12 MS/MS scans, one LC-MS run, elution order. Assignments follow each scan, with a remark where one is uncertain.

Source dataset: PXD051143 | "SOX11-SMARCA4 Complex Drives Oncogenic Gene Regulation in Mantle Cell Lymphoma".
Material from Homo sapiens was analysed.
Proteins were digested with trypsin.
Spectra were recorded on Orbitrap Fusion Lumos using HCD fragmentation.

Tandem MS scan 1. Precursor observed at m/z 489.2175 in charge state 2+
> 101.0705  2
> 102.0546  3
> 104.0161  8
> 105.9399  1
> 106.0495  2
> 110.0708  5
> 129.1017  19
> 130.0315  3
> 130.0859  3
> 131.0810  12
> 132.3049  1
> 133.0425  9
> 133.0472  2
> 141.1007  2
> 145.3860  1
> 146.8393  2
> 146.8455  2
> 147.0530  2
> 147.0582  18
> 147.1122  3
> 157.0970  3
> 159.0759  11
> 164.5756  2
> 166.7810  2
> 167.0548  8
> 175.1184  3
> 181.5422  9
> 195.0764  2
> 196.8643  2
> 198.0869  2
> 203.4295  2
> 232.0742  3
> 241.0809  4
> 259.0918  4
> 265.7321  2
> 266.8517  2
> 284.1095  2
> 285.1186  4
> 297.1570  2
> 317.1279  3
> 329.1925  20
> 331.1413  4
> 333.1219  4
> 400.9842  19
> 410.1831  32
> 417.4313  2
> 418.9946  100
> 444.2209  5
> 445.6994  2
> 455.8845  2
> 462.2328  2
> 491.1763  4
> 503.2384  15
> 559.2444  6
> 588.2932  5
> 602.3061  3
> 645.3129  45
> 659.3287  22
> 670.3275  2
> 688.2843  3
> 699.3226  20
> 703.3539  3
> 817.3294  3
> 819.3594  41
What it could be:
  SAC(+57.02)GVC(+71.04)PGR | fairly confident, 90%
Peak labels: 819.36 is y7 | 410.18 is y7^2 | 659.33 is y6 | 329.19 is y3 | 503.24 is y4 | 131.08 is a2 | 159.08 is b2 | 133.04 is C(cam) immonium | 331.14 is int GVC(+71.04) | 491.18 is int C(+57.02)GVC(+71.04) | 317.13 is int C(+57.02)GV | 175.12 is y1 | 602.31 is y5 | 445.70 is y8^2

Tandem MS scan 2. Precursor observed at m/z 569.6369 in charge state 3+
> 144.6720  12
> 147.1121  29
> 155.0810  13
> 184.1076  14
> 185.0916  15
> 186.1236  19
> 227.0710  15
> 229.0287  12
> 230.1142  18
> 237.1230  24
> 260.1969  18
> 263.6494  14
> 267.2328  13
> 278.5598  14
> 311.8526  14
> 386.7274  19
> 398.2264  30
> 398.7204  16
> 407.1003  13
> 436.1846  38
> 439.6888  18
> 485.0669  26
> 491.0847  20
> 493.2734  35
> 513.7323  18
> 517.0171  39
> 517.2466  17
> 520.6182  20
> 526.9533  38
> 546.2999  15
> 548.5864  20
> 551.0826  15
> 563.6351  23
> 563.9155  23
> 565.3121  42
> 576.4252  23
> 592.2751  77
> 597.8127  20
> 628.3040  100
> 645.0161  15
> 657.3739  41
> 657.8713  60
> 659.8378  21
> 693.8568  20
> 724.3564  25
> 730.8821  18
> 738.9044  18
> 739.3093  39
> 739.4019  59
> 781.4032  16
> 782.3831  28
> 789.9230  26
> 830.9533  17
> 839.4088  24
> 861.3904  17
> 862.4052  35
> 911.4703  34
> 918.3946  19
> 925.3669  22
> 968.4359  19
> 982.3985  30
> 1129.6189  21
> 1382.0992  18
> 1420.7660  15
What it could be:
  GATYGKPVHHGVNQ(+0.98)LK | leaning, 80%
  GATYGKPVHHGVN(+0.98)QLK | doubtful, 15%
The site of the modification is ambiguous.
Peak labels under the best match: 657.87 is y12^2 | 739.40 is y13^2 | 565.31 is y10^2 | 526.95 is y14^3 | 493.27 is y13^3 | 911.47 is b9 | 147.11 is y1 | 789.92 is y14^2 | 724.36 is b14^2 | 563.64 is parent-18^3 | 659.84 is b13^2 | 1129.62 is y10 | 260.20 is y2 | 730.88 is y13-17^2 | 230.11 is b3 | 781.40 is y14-17^2 | 398.72 is y7^2

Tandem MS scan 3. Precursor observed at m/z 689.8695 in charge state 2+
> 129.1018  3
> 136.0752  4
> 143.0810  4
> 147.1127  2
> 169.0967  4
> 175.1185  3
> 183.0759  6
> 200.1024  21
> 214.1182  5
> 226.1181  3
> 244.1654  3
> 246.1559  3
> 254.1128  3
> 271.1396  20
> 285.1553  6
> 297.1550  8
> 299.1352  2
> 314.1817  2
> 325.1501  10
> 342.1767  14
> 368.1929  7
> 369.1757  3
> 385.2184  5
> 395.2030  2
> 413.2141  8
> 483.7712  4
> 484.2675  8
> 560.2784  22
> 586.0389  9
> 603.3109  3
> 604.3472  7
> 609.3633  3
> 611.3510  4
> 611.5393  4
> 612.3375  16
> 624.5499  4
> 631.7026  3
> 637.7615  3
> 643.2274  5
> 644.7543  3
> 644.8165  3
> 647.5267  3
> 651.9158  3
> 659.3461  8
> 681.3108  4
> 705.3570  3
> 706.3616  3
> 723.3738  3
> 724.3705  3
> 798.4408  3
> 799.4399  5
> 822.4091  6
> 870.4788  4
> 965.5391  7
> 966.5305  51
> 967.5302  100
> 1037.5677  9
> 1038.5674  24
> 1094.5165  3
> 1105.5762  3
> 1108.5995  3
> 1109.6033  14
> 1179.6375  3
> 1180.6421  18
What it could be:
  AQAAAPASVPAQ(+0.98)APK | fairly confident, 90%
Peak labels: 966.53 is y10 | 200.10 is b2 | 271.14 is b3 | 612.34 is y6 | 342.18 is b4 | 325.15 is b4-17 | 1037.57 is y11 | 413.21 is b5 | 183.08 is b2-17 | 214.12 is int AAA | 385.22 is a5 | 483.77 is y10^2 | 129.10 is y1-18 | 798.44 is y8 | 244.17 is y2 | 1108.60 is y12 | 254.11 is b3-17 | 1179.64 is y13 | 369.18 is int PAQ(+0.98)A | 147.11 is y1 | 395.20 is b5-18 | 314.18 is a4

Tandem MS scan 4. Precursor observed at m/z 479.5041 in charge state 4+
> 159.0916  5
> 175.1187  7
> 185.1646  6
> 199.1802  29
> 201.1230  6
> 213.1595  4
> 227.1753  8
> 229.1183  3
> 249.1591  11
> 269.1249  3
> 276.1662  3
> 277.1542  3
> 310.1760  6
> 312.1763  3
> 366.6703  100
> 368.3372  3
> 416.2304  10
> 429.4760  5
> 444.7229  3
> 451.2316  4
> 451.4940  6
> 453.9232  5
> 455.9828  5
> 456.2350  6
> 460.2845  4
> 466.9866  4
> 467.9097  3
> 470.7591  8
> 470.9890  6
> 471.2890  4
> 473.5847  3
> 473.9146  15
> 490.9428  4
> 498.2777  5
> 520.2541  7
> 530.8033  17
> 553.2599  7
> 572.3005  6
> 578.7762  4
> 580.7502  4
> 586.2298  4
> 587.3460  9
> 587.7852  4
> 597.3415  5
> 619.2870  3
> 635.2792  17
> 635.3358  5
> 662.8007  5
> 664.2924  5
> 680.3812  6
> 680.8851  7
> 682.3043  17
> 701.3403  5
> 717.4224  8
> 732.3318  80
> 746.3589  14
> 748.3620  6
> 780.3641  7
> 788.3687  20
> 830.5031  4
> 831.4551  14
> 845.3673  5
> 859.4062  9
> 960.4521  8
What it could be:
  NPDTQWITKPVHK(+58.01)HR | tentative, 40%
  other | tentative, 60%
Peak labels: 530.80 is y8^2 | 831.46 is y6 | 416.23 is y6^2 | 587.35 is y9^2 | 175.12 is y1 | 680.89 is y10^2 M+1 | 680.38 is y10^2 | 498.28 is y3 | 453.92 is y10^3 | 159.09 is W immonium | 635.34 is y4 | 312.18 is y2

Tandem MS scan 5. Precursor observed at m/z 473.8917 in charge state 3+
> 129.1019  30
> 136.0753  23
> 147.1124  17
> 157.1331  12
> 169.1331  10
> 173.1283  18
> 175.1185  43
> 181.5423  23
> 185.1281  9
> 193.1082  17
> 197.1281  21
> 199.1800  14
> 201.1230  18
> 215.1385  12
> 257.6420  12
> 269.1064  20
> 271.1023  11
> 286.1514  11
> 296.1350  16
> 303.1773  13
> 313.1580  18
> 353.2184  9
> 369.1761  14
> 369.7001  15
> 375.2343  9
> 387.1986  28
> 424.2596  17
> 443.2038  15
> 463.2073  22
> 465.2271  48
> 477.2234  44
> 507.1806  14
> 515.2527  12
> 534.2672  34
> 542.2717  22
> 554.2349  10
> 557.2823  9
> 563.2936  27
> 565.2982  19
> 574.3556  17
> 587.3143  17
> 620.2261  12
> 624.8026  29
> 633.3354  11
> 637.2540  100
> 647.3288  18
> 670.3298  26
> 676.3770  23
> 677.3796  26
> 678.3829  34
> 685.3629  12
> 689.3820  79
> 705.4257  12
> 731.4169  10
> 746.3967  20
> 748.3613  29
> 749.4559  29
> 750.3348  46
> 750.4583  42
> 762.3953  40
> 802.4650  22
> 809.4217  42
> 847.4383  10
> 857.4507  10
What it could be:
  GTHFVQLC(+57.02)C(+71.04)QR | fairly confident, 90%
Peak labels: 637.25 is y4 | 750.33 is y5 | 477.22 is y3 | 175.12 is y1 | 670.33 is b6 | 542.27 is b5 | 296.14 is b3 | 443.20 is b4 | 303.18 is y2 | 620.23 is y4-17 | 286.15 is y2-17

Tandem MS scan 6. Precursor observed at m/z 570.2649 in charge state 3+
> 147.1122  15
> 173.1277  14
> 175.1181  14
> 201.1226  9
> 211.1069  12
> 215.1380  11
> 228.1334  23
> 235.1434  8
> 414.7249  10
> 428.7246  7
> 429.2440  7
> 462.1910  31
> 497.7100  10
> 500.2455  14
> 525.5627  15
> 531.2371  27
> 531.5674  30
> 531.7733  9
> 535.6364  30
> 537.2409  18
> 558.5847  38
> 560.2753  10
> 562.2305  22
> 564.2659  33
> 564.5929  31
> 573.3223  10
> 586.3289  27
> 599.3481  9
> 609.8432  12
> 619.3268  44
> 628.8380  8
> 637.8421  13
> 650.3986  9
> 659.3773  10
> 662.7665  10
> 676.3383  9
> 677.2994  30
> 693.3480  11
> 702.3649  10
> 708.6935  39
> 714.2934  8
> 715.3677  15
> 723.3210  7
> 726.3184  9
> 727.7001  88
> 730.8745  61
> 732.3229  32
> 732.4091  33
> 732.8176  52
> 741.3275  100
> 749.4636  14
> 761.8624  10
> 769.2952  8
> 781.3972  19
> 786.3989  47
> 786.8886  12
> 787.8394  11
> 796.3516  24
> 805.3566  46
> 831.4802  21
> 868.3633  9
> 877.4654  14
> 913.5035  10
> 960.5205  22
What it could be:
  VQQAESLEAESNLPR, carrying a calcium ion in place of two protons (+37.947 Da) at an undetermined site | fairly confident, 90%
Peak labels: 741.33 is y13^2 | 732.82 is y13-17^2 | 805.36 is y14^2 | 732.32 is y13-18^2 | 564.59 is parent-17^3 | 677.30 is y12^2 | 586.33 is y5 | 796.35 is y14-18^2 | 228.13 is b2 | 537.24 is y14^3 | 715.37 is y6 | 175.12 is y1 | 211.11 is b2-17

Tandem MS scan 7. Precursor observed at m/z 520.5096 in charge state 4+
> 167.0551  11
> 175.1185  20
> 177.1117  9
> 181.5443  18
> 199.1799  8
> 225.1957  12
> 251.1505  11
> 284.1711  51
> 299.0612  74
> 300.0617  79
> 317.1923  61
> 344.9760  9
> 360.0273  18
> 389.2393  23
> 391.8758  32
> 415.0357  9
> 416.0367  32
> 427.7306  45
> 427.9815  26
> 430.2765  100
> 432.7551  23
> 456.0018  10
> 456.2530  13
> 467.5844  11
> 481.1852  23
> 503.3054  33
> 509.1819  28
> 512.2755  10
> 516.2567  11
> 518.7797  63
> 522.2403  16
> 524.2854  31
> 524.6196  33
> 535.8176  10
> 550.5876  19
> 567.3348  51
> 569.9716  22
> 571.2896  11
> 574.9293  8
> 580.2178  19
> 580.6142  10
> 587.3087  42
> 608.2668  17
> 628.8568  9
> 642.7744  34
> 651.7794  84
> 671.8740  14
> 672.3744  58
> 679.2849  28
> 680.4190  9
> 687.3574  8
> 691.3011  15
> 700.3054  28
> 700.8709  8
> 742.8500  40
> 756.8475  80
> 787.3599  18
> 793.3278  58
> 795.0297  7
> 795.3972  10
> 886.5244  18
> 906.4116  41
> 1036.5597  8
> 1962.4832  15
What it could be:
  C(+39.99)DLHAVNIHGDSPLHIAAR | leaning, 70%
  other | doubtful, 30%
Peak labels: 430.28 is y4 | 651.78 is b12^2 | 756.85 is b14^2 | 518.78 is y10^2 | 317.19 is y3 | 793.33 is b7 | 567.33 is y5 | 284.17 is y5^2 | 427.73 is y16^4 | 587.31 is y11^2 | 906.41 is b8 | 642.77 is b12-18^2 | 524.62 is y15^3 M+1 | 391.88 is y11^3 | 524.29 is y15^3 | 700.31 is b13^2 | 509.18 is b4 | 679.28 is b6 | 427.98 is y16^4 M+1 | 389.24 is y7^2 | 481.19 is a4 | 432.76 is y8^2 | 569.97 is y16^3 | 175.12 is y1 | 580.22 is b5 | 550.59 is b15^3 | 608.27 is b11^2 | 522.24 is b9^2 | 691.30 is b13-18^2 | 456.25 is y17^4 M+1 | 467.58 is y13^3 | 516.26 is parent-17^4 | 251.15 is int LH | 456.00 is y17^4 | 680.42 is y6 | 700.87 is y13^2 | 1036.56 is y10

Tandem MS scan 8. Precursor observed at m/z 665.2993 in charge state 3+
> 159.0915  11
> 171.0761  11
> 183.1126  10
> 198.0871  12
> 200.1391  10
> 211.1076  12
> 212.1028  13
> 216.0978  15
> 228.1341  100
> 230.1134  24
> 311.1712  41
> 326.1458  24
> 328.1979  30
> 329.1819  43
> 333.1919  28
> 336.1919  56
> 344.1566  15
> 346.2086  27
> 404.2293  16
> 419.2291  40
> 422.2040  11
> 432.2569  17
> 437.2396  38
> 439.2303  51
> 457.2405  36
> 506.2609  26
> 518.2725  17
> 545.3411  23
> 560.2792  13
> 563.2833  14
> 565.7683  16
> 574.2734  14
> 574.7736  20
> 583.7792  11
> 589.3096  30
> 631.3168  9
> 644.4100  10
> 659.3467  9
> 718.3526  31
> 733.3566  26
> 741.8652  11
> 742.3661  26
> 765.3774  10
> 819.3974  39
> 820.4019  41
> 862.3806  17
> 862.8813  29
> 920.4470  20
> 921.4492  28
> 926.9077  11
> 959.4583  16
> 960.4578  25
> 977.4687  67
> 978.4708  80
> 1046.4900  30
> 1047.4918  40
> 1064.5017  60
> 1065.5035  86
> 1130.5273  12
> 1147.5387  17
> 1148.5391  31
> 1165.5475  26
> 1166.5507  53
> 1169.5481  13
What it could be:
  AAQSGDYGGAGDDYVLGSLR with a sodium ion in place of a proton (+21.982 Da); the site is not settled | tentative, 40%
  other | tentative, 60%
Peak labels: 862.88 is y17^2 M+1 | 545.34 is y5 | 432.26 is y4 | 862.38 is y17^2 | 1169.55 is y11-18 | 644.41 is y6

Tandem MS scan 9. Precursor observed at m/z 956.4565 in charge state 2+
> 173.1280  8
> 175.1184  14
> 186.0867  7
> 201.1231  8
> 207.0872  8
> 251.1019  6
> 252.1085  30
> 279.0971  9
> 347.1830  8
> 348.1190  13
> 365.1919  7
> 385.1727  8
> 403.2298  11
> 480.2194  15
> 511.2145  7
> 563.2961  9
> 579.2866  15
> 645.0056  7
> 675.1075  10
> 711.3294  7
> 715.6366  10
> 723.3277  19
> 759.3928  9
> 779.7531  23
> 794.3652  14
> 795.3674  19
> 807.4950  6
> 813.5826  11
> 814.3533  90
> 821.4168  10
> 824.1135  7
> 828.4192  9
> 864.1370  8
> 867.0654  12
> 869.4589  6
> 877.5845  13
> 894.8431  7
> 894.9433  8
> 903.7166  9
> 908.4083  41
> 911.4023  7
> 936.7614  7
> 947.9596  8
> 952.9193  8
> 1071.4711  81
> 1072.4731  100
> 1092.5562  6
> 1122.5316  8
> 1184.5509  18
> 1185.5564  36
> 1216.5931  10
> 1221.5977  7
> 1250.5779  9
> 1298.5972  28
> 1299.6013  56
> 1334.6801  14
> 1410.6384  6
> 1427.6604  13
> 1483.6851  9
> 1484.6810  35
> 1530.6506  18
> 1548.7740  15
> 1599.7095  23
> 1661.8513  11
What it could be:
  LSLDGQNIYNAC(+57.02)C(+71.04)TLR | leaning, 70%
  other | doubtful, 30%
Peak labels: 1072.47 is y8 M+1 | 1071.47 is y8 | 908.41 is y7 | 1298.60 is y10 | 723.33 is y5 | 1184.55 is y9 | 175.12 is y1 | 794.37 is y6 | 1483.69 is y12 | 563.30 is y4 | 201.12 is b2 | 173.13 is a2 | 711.33 is b7-17

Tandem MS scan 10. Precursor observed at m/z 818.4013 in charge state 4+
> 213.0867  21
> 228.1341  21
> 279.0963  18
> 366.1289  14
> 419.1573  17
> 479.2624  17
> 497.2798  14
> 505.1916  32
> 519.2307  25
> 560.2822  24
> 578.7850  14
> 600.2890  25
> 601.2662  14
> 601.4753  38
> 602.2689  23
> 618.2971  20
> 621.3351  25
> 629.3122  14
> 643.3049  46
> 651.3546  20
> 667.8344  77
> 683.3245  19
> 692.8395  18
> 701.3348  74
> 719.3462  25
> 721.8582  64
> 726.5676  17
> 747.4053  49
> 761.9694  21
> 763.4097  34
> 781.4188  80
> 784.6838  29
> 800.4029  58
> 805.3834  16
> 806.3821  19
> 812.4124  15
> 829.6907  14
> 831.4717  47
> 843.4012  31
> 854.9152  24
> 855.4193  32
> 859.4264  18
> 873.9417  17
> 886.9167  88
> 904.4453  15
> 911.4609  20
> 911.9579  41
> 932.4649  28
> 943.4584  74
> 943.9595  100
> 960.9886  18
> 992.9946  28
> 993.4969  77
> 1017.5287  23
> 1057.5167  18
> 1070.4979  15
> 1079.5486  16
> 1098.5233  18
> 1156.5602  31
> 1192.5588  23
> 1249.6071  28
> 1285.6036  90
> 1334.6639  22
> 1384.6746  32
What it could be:
  TGLGTHTIPDYEVLSNEPHETM(+15.99)PIAAFGQK at M+1 | fairly confident, 90%
Peak labels: 943.96 is y17^2 M+1 | 1285.60 is b12 | 886.92 is y16^2 | 781.42 is b8 | 993.50 is b10 | 943.46 is y17^2 | 721.86 is y13^2 | 831.47 is y8 | 643.30 is b12^2 | 911.96 is y17-64^2 M+1 | 763.41 is b8-18 | 855.42 is y16-64^2 M+1 | 505.19 is int PDYE | 1384.67 is b13 | 843.40 is y15^2 | 1156.56 is b11 | 992.99 is y18^2 | 621.34 is y6 | 854.92 is y16-64^2 | 228.13 is int GLG | 213.09 is int PD | 911.46 is y17-64^2 | 1057.52 is y19^2 | 692.84 is b13^2 | 960.99 is y18-64^2 | 279.10 is int DY | 479.26 is y4 | 1079.55 is y10 | 578.79 is b11^2 | 629.31 is y17^3

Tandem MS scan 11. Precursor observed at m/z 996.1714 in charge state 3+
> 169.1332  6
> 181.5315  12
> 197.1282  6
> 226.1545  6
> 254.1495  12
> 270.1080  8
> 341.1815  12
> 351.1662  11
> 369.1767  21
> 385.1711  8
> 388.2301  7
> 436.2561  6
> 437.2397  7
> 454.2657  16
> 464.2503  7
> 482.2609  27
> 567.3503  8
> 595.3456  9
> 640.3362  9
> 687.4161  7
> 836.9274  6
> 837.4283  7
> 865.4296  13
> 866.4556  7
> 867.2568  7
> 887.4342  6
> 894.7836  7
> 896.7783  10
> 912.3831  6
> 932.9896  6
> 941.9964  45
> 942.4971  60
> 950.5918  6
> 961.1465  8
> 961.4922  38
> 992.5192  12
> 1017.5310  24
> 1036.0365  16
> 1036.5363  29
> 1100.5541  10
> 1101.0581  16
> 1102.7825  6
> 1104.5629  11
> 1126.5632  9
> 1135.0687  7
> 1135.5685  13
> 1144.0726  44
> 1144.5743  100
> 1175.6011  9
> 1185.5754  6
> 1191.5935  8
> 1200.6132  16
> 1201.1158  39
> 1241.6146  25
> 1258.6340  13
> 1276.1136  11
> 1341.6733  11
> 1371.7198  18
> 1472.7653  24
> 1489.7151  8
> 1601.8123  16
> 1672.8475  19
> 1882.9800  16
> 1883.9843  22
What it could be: no confident match

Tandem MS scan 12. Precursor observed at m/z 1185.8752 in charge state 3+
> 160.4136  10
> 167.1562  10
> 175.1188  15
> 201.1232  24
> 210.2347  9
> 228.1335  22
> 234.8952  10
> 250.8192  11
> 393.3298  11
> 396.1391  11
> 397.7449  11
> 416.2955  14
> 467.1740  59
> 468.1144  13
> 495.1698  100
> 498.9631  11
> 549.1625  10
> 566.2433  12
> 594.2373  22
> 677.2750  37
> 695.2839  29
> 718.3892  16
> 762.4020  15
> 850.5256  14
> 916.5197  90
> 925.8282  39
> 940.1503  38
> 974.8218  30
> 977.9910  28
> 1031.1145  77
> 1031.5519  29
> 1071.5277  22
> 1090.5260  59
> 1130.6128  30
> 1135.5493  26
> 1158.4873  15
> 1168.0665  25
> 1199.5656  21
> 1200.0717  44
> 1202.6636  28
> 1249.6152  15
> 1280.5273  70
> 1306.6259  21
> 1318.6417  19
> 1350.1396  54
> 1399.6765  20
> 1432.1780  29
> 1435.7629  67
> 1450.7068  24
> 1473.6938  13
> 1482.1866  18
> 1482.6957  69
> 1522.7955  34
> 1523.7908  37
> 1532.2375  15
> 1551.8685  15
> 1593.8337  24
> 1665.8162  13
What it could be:
  C(+39.99)FGFVTYSNVEEADAAM(+15.99)AASPHAVDGNTVELKR | doubtful, 35%
  other | leaning, 65%
Peak labels: 495.17 is b4 | 916.52 is y8 | 1435.76 is y13 | 467.17 is a4 | 1200.07 is y23^2 M+1 | 677.28 is b6-18 | 1523.79 is y14 M+1 | 1522.80 is y14 | 1130.61 is y10 | 695.28 is b6 | 1031.55 is y9 | 1593.83 is y15 | 594.24 is b5 | 1199.57 is y23^2 | 718.39 is y13^2 | 175.12 is y1 | 1158.49 is b10 | 416.30 is y3 | 566.24 is a5